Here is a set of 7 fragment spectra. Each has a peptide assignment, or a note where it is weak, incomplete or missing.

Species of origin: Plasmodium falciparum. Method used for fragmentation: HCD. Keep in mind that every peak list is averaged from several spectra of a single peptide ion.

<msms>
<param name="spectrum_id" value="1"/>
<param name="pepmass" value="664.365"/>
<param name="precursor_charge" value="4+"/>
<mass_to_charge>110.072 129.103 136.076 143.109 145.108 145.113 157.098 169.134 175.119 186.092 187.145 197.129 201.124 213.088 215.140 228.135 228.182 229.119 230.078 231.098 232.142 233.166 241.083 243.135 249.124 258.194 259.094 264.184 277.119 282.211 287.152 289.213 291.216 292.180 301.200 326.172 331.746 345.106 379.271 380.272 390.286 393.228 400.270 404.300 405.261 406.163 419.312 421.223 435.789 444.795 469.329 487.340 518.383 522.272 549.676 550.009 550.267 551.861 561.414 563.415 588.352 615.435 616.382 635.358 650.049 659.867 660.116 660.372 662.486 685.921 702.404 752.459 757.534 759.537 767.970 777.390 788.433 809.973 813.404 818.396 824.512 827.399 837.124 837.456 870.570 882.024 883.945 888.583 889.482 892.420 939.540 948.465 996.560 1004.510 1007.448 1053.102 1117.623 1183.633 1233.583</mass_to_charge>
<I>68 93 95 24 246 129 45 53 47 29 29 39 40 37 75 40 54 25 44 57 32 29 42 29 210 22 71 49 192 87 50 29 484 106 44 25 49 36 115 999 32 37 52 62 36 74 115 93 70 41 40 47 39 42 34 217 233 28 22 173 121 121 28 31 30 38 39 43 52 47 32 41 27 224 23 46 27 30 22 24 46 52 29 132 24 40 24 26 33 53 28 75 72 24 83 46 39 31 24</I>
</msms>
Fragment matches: 291.216 -> y1, 563.415 -> y2, 282.211 -> y2++, 662.486 -> y3, 331.746 -> y3++, 759.537 -> y4, 380.272 -> y4++, 888.583 -> y5, 444.795 -> y5++, 551.861 -> y7++, 616.382 -> y8++, 767.970 -> y10++, 824.512 -> y11++, 550.009 -> y11+++, 882.024 -> y12++, 588.352 -> y12+++, 939.540 -> y13++, 996.560 -> y14++, 1053.102 -> y15++, 702.404 -> y15+++, 1117.623 -> y16++, 788.433 -> y17+++, 292.180 -> b1, 421.223 -> b2, 550.267 -> b3, 777.390 -> b5, 892.420 -> b6, 1007.448 -> b7, 827.399 -> b12++, 883.945 -> b13++, 948.465 -> b14++, 870.570 -> y5-H2O, 435.789 -> y5-H2O++, 685.921 -> y9-NH3++, 818.396 -> b12-H2O++, 264.184 -> a1, 393.228 -> a2, 522.272 -> a3, 659.867 -> p-H2O++++, 660.116 -> p-NH3++++, 169.134 -> internal-PV-CO, 187.145 -> internal-TL-CO, 197.129 -> internal-PV, 201.124 -> internal-DL-CO, 213.088 -> internal-ET-H2O, 215.140 -> internal-TL, 228.135 -> internal-LN, 229.119 -> internal-DL, 230.078 -> internal-ND, 231.098 -> internal-ET, 241.083 -> internal-EE-H2O, 243.135 -> internal-EL, 259.094 -> internal-EE, 326.172 -> internal-EPV, 345.106 -> internal-NDD, 469.329 -> internal-PVK(itraq4), 145.108 -> cleaved tag, 660.372 -> p-NH3++++ 13C
Peptide call: (itraq4)-FEELNDDLFRETLEPVK(itraq4)K(itraq4)
Certainty: high
Runners-up: n/a
Bonds covered: 16 of 17; Order not shown by the fragments: F9-R10

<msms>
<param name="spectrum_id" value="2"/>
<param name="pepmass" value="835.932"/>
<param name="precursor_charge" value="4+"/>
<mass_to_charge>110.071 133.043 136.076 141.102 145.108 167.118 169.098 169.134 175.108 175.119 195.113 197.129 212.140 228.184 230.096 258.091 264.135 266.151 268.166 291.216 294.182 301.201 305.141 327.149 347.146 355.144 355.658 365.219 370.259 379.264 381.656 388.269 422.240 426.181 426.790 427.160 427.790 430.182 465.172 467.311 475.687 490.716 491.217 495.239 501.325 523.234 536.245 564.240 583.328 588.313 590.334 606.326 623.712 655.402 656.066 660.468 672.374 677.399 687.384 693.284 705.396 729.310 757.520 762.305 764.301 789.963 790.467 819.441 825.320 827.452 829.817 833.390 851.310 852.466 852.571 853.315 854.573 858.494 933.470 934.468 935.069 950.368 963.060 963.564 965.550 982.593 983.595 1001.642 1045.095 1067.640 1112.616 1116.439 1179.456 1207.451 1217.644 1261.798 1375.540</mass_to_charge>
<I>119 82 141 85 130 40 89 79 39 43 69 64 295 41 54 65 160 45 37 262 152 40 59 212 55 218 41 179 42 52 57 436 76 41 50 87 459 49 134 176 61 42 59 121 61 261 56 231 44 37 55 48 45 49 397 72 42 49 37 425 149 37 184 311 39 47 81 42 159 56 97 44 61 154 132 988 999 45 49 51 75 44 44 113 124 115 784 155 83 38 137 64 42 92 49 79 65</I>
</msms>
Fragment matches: 291.216 -> y1, 388.269 -> y2, 660.468 -> y3, 757.520 -> y4, 379.264 -> y4++, 854.573 -> y5, 427.790 -> y5++, 1001.642 -> y6, 501.325 -> y6++, 1261.798 -> y8, 935.069 -> y15++, 623.712 -> y15+++, 983.595 -> y16++, 656.066 -> y16+++, 1067.640 -> y18++, 305.141 -> b1, 465.172 -> b2, 564.240 -> b3, 693.284 -> b4, 853.315 -> b5, 950.368 -> b6, 1207.451 -> b8, 1375.540 -> b10, 370.259 -> y2-H2O, 536.245 -> a3, 825.320 -> a5, 1179.456 -> a8, 141.102 -> internal-PA-CO, 167.118 -> internal-PP-CO, 169.098 -> internal-PA, 169.134 -> internal-PV-CO, 195.113 -> internal-PP, 197.129 -> internal-PV, 230.096 -> internal-C(cam)P-CO, 258.091 -> internal-C(cam)P, 266.151 -> internal-PAP, 268.166 -> internal-PVA, 294.182 -> internal-PPV, 355.144 -> internal-C(cam)PP, 365.219 -> internal-APPV, 422.240 -> internal-PPVAG, 426.181 -> internal-PC(cam)PA, 467.311 -> internal-PPK(itraq4), 523.234 -> internal-PPC(cam)PA, 133.043 -> imm. C(cam), 145.108 -> cleaved tag
Peptide call: (itraq4)-C(cam)C(cam)VEC(cam)PPC(cam)PAPPVAGPSVFLFPPK(itraq4)PK(itraq4)
Certainty: high
Runners-up: n/a
Bonds covered: 16 of 25; Order not shown by the fragments: P7-C8, P9-A10, P12-V18, F19-L20

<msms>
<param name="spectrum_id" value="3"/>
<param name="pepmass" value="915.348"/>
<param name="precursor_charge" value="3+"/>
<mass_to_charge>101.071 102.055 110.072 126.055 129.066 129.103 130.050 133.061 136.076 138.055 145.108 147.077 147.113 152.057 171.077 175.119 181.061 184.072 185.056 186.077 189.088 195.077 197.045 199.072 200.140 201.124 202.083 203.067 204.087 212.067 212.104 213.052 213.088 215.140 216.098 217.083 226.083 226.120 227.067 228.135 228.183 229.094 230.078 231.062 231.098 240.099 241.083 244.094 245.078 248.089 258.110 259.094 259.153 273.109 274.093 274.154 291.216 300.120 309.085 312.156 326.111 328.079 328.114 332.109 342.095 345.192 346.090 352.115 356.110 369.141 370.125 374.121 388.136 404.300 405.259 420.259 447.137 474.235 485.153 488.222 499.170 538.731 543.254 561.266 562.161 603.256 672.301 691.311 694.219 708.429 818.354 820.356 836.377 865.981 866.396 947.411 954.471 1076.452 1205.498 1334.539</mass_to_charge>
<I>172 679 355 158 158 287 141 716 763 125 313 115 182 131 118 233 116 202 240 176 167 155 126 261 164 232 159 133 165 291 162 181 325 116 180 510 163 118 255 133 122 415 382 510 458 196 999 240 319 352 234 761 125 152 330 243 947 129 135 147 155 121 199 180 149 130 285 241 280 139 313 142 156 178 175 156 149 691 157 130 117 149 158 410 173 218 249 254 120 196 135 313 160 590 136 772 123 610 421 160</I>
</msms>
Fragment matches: 133.061 -> y1, 248.089 -> y2, 694.219 -> y6, 274.154 -> b1, 345.192 -> b2, 474.235 -> b3, 561.266 -> b4, 947.411 -> b7, 1076.452 -> b8, 1205.498 -> b9, 1334.539 -> b10, 230.078 -> y2-H2O, 231.062 -> y2-NH3, 346.090 -> y3-NH3, 543.254 -> b4-H2O, 672.301 -> b5-H2O, 332.109 -> internal-SED, 356.110 -> internal-EED-H2O, 370.125 -> internal-EEE-H2O, 374.121 -> internal-EED, 388.136 -> internal-EEE, 447.137 -> internal-SEDD, 101.071 -> imm. Q, 102.055 -> imm. E, 145.108 -> cleaved tag
Peptide call: (itraq4)-EAESEEQEEEEEDITESEDDDN
Certainty: high
Runners-up: n/a
Bonds covered: 11 of 21; Order not shown by the fragments: E5-Q7, E11-E16, S17-D20

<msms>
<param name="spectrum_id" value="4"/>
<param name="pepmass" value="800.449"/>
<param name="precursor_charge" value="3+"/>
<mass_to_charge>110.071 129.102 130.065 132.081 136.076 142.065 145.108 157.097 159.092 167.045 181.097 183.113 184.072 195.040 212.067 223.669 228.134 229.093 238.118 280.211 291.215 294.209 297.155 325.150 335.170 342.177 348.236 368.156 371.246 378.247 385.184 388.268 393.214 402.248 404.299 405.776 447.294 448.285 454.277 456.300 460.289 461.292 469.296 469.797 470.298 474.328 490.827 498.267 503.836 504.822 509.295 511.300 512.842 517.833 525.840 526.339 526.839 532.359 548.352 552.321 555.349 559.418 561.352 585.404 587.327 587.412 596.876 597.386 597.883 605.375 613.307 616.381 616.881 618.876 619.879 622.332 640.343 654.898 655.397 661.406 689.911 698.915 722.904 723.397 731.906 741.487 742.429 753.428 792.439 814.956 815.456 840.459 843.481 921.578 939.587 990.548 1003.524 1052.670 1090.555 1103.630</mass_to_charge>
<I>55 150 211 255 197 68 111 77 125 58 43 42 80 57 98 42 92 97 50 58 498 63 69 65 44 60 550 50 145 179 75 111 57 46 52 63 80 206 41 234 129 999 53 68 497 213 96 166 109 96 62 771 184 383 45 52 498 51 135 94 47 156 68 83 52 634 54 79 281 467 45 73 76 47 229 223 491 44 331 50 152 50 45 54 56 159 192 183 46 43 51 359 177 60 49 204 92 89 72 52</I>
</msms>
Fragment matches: 291.215 -> y1, 348.236 -> y2, 511.300 -> y3, 640.343 -> y4, 753.428 -> y5, 840.459 -> y6, 1003.524 -> y7, 1090.555 -> y8, 474.328 -> b2, 587.412 -> b3, 294.209 -> b3++, 741.487 -> b5, 371.246 -> b5++, 939.587 -> b7, 470.298 -> b7++, 1052.670 -> b8, 526.839 -> b8++, 619.879 -> b9++, 655.397 -> b10++, 698.915 -> b11++, 622.332 -> y4-H2O, 921.578 -> b7-H2O, 461.292 -> b7-H2O++, 517.833 -> b8-H2O++, 689.911 -> b11-H2O++, 814.956 -> b13-H2O++, 815.456 -> b13-NH3++, 559.418 -> a3, 498.267 -> internal-PTLW, 136.076 -> imm. Y, 159.092 -> imm. W, 145.108 -> cleaved tag
Peptide call: (itraq4)-GK(itraq4)LPGPTLWASYSLEYGK(itraq4)
Certainty: high
Runners-up: n/a
Bonds covered: 14 of 17; Order not shown by the fragments: G1-K2, P4-G5, P6-T7

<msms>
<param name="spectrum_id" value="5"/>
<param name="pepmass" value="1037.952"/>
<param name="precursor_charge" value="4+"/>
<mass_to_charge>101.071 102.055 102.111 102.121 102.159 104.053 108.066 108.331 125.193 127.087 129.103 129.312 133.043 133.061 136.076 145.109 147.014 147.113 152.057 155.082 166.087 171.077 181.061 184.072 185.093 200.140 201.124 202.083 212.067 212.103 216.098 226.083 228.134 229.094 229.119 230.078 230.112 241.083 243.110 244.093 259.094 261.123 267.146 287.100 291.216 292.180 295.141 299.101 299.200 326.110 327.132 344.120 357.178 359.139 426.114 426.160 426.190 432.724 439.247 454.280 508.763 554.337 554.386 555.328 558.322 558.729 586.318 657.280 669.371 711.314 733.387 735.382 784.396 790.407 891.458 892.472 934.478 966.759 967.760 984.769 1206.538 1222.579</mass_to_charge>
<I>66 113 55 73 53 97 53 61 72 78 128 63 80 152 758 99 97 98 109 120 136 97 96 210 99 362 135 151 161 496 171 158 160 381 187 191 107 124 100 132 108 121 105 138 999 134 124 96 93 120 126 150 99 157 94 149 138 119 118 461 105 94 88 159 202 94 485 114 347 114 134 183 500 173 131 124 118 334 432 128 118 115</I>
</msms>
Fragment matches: 291.216 -> y1, 454.280 -> y2, 555.328 -> y3, 669.371 -> y4, 784.396 -> y5, 292.180 -> b1, 439.247 -> b2, 586.318 -> b3, 733.387 -> b4, 790.407 -> b5, 891.458 -> b6, 1222.579 -> y9-H2O, 558.322 -> a3, 344.120 -> internal-DNN, 102.055 -> imm. E, 136.076 -> imm. Y, 145.109 -> cleaved tag, 892.472 -> b6 13C
Peptide call: (itraq4)-FFFFGTSENEEDNNIDNNSNNNNSDNNLDNTYK(itraq4)
Certainty: fairly high
Runners-up: n/a
Bonds covered: 11 of 32; Order not shown by the fragments: S7-L28

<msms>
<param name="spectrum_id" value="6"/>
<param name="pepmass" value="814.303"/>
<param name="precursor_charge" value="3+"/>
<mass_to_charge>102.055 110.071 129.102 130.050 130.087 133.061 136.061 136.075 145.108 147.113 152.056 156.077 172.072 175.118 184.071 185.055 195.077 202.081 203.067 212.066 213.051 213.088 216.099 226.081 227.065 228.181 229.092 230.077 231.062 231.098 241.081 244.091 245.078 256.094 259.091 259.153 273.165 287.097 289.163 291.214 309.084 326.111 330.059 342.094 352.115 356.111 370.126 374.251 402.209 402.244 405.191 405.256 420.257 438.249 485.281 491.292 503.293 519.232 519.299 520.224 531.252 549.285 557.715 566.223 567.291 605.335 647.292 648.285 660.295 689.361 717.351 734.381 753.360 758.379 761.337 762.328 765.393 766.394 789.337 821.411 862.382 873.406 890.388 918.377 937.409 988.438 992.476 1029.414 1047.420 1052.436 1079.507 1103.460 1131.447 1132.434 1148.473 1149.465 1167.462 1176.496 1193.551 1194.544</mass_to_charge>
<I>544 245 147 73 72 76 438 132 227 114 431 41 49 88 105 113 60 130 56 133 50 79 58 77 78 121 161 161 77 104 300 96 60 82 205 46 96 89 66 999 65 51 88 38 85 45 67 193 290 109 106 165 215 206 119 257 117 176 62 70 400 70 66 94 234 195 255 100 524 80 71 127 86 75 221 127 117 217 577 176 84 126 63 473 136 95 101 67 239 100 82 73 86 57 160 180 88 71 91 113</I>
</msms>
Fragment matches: 291.214 -> y1, 438.249 -> y2, 567.291 -> y3, 753.360 -> y5, 273.165 -> b2, 402.209 -> b3, 531.252 -> b4, 660.295 -> b5, 789.337 -> b6, 918.377 -> b7, 1047.420 -> b8, 374.251 -> y2-CH4SO, 503.293 -> y3-CH4SO, 549.285 -> y3-H2O, 689.361 -> y5-CH4SO, 937.409 -> y7-H3PO4, 1052.436 -> y8-H3PO4, 1167.462 -> y9-H3PO4, 1029.414 -> b8-H2O, 761.337 -> a6, 890.388 -> a7, 102.055 -> imm. E, 145.108 -> cleaved tag, 762.328 -> a6 13C
Peptide call: (itraq4)-GAEEEEEEEDDDS(ph)GEEM(ox)K(itraq4)
Certainty: high
Runners-up: n/a
Bonds covered: 11 of 17; Order not shown by the fragments: G1-A2, E9-S13, G14-E15

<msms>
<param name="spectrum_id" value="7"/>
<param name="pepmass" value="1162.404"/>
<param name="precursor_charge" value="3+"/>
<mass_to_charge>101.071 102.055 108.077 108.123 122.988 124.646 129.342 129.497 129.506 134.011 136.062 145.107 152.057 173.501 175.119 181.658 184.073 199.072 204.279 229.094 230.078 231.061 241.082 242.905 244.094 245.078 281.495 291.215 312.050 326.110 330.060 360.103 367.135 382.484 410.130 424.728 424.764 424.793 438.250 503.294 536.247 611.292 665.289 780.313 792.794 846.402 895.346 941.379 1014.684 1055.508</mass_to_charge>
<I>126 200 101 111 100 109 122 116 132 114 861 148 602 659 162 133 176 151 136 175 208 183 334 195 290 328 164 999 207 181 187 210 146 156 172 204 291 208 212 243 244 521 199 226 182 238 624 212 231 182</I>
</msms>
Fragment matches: 291.215 -> y1, 438.250 -> y2, 536.247 -> b3, 665.289 -> b4, 780.313 -> b5, 895.346 -> b6, 503.294 -> y3-CH4SO, 846.402 -> y6-CH4SO, 360.103 -> internal-EDD, 102.055 -> imm. E, 145.107 -> cleaved tag
Peptide call: (itraq4)-DFEEDDDDDDEDDEEEDDDENNDEM(ox)K(itraq4)
Certainty: low
Runners-up: n/a